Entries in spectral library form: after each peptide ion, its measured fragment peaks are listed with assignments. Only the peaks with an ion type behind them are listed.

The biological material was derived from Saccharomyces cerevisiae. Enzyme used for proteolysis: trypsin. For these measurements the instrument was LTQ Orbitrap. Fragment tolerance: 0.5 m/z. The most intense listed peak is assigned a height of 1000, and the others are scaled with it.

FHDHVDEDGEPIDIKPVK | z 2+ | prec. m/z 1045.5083
343.20 : 138 <y3>
400.20 : 70 <b3>
471.43 : 76 <y4>
566.47 : 72 <y5-H2O>
584.43 : 480 <y5>
585.57 : 75 <y5 M+1>
636.43 : 113 <b5>
699.38 : 87 <y6>
751.42 : 316 <b6>
810.53 : 123 <b14²⁺>
846.13 : 240 <y15²⁺>
880.35 : 143 <b7>
909.53 : 392 <y8>
910.62 : 110 <y8 M+1>
972.34 : 190 <b17²⁺ or y17²⁺>
995.45 : 649 <b8>
1036.77 : 186 <precursor-H2O²⁺>
1095.59 : 536 <y10>
1096.62 : 172 <y10 M+1>
1163.40 : 65 <b10-H2O>
1181.46 : 523 <b10>
1182.58 : 246 <b10 M+1>
1210.64 : 119 <y11>
1321.69 : 96 <y12-H2O>
1339.69 : 216 <y12>
1391.54 : 129 <b12>
1392.67 : 84 <b12 M+1>
1454.64 : 204 <y13>
1488.55 : 118 <b13-H2O>
1506.58 : 1000 <b13>
1507.57 : 476 <b13 M+1>
1619.64 : 194 <b14>
1690.82 : 152 <y15>
1691.77 : 100 <y15 M+1>
1729.77 : 58 <b15-H2O>
1747.77 : 310 <b15>
1748.75 : 183 <b15 M+1>
ID confidence: 99%